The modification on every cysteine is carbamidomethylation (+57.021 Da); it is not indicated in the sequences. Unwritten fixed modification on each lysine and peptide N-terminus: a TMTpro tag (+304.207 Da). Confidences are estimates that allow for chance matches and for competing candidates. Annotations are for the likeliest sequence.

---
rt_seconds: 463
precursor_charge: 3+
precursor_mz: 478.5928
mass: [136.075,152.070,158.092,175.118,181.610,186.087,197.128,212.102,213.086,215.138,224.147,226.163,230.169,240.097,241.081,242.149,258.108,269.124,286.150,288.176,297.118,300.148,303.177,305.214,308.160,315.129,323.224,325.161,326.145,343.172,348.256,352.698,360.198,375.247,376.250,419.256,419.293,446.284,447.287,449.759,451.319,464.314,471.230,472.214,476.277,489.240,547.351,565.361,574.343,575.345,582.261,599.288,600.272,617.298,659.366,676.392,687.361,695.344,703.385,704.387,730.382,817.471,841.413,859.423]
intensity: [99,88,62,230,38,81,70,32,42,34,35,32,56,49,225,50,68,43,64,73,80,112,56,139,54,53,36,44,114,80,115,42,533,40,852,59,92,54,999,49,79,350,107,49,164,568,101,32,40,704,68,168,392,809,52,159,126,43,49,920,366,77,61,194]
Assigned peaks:
175.118  y1 +R
303.177  y2 +Q
360.198  y3 +G
489.240  y4 +E
617.298  y5 +Q
730.382  y6 +L
859.423  y7 +E
376.250  b1 +A
447.287  b2 +A
575.345  b3 +Q
704.387  b4 +E
817.471  b5 +L
158.092  y1-NH3
286.150  y2-NH3
343.172  y3-NH3
471.230  y4-H2O
472.214  y4-NH3
599.288  y5-H2O
600.272  y5-NH3
300.148  y5-H2O++
841.413  y7-H2O
687.361  b4-NH3
348.256  a1
419.293  a2
547.351  a3
676.392  a4
186.087  internal-GQ
240.097  internal-QE-H2O
242.149  internal-LQ
258.108  internal-QE
297.118  internal-QEG-H2O
315.129  internal-QEG
305.214  whole tag
Assignment: AAQELQEGQR (prob. 99%)
Modifications: only the fixed ones
Elemental formula: C53[13C]7H101N17[15N]2O21
Theoretical neutral mass: 1432.7595 Da
Matched intensity: 79%
Backbone bonds with an ion: 9 of 9
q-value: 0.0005
Protein match: Cystathionine beta-synthase (CBS, P35520)
Position in protein: 360-369
Protein's organism: Homo sapiens
Stretches of unproven order: none

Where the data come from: Taxon: Homo sapiens. Sample details: material: Merkel cell carcinoma cells. Protease for the digest: trypsin. The instrument in this experiment was Orbitrap Eclipse; ions were fragmented by HCD.